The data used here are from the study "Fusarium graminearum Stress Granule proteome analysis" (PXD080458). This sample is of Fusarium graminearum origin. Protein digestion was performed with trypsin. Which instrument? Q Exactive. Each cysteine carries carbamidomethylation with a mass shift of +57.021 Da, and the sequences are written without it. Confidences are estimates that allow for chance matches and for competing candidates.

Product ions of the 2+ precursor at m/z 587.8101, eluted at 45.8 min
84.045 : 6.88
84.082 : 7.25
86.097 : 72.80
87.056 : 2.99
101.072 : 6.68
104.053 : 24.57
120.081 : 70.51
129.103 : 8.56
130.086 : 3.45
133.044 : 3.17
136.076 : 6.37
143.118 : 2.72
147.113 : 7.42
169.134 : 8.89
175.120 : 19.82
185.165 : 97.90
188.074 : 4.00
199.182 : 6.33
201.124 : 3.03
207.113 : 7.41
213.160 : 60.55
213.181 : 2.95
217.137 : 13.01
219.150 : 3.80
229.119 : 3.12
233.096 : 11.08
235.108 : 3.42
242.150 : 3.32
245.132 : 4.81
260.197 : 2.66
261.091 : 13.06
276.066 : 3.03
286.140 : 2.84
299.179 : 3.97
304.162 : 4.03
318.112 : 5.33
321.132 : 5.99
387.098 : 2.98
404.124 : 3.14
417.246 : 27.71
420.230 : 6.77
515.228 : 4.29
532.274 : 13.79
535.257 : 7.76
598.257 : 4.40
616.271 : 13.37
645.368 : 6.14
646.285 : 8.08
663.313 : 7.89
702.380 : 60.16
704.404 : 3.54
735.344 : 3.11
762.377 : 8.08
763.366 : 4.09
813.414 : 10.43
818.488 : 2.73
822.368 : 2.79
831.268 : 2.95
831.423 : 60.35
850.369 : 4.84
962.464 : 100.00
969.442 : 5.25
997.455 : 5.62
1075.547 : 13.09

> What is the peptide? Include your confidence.
VLMEGLDLER
Assignment confidence: 99%

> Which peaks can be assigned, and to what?
y8 (962.464), a2 (185.165), imm L/I (86.097), b2 (213.160), y7 (831.423), y6 (702.380), y3 (417.246), imm M (104.053), y1 (175.120), y4 (532.274), y9 (1075.547), ME internal (261.091), LM-CO internal (217.137), ME-CO internal (233.096), y7-H2O (813.414), imm E-H2O (84.045), MEG internal (318.112), LM internal (245.132), y2 (304.162), LD internal (229.119), LD-CO internal (201.124), GLD internal (286.140)
Apparently also in the isolation window: DRENTFSFVQDCLK, 3+, precursor 586.94. Ions: y1 (147.113), y2 (260.197), y3 (420.230), y4 (535.257), b5 (616.271), y5 (663.313), b7 (850.369)